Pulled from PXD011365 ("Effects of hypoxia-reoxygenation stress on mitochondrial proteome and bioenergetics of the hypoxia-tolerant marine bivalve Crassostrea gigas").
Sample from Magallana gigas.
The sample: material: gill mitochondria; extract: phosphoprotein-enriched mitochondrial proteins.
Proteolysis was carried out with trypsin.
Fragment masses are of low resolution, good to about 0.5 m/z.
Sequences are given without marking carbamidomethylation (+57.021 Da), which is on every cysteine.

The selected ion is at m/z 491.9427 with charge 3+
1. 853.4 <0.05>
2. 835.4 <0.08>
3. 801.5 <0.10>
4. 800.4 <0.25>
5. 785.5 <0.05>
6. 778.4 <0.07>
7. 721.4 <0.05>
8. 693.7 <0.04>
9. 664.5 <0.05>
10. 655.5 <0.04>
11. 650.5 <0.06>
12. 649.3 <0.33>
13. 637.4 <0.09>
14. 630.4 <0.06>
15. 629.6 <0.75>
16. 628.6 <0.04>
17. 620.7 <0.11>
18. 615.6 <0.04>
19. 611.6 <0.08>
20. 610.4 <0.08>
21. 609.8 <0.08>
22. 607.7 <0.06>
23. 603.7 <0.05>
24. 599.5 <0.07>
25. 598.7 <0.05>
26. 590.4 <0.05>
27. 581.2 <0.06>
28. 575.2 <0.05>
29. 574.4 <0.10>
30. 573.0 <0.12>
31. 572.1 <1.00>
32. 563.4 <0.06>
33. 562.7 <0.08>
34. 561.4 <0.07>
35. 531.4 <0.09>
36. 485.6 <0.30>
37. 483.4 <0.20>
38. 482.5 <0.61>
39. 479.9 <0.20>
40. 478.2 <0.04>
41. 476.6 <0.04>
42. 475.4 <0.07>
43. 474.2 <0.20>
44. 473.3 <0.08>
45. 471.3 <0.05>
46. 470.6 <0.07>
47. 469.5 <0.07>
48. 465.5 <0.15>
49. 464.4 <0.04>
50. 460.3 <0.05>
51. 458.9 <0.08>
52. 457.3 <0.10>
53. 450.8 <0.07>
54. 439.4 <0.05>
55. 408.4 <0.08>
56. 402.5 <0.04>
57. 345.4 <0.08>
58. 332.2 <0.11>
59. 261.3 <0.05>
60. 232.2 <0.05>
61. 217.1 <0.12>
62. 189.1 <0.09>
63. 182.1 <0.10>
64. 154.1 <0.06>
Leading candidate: SEDPKIDKTTVLK
ID confidence: 99%
Precursor mass error: -1.6 ppm | Bonds covered: 6 of 12 | Stretches of unproven order: S1-E2, P4-D7, T10-L12
Fragment matches:
m/z 460.3: y4
m/z 561.4: y5
m/z 345.4: y6^2+
m/z 572.1: y10^2+
m/z 629.6: y11^2+
m/z 217.1: b2
m/z 332.2: b3
m/z 785.5: b7
m/z 457.3: b8^2+
m/z 664.5: b12^2+
m/z 189.1: a2